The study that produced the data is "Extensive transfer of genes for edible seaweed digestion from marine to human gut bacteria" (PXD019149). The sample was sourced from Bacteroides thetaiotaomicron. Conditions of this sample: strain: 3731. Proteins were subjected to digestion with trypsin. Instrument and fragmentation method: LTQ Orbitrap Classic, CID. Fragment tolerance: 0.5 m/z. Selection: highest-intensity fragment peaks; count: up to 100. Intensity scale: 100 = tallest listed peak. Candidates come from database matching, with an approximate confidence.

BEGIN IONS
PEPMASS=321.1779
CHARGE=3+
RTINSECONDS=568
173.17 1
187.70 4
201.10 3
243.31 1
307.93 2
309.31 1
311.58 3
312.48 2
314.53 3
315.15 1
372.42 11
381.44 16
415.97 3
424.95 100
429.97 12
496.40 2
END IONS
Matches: {"ISEEEVKK": "90%"}
Chemical formula: C41H72N10O16
Mass error: -0.9 ppm
Share of listed intensity explained: 80%
Backbone bonds with an ion: 3 of 7
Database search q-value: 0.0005
Explained peaks: 187.70 y3^2+, 201.10 b2, 372.42 y6-H2O^2+, 381.44 y6^2+, 424.95 y7^2+